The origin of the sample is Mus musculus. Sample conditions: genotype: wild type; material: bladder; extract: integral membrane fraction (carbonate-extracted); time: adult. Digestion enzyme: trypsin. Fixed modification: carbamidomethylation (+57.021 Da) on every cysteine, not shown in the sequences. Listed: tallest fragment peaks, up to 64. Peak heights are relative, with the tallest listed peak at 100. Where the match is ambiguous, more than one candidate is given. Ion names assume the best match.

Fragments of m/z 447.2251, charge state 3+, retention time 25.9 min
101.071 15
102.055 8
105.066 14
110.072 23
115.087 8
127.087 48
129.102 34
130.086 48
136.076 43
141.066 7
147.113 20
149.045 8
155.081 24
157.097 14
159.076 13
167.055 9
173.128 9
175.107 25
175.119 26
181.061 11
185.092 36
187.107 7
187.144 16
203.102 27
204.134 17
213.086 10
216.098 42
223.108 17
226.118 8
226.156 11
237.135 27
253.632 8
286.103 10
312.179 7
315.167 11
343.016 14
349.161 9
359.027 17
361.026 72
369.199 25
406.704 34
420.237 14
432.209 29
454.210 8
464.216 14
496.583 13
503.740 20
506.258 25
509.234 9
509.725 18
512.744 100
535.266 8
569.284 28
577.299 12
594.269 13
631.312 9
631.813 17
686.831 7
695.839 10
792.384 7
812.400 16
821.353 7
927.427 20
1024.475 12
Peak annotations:
mz,ion
102.055,Imm-E
110.072,Imm-H
129.102,y1-H2O
130.086,y1-NH3
147.113,y1
175.107,a2
185.092,b2-H2O
187.107,y2-NH3
203.102,b2
204.134,y2
315.167,y3-H2O
406.704,y7++
464.216,y8++
503.740,y9-H2O++
512.744,y9++
569.284,y10++
812.400,y7
927.427,y8
1024.475,y9
Possible identities: {"TTLPDGHREEGK": "99%"}
Mods: none
Calculated mass: 1338.6528 Da
Precursor error: +0.5 ppm
Intensity explained: 40%
Cleavages seen: 6 of 11
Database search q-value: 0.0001
Source protein: Junctophilin-2 (Jph2, Q9ET78)
Order taken from the database: G6-E10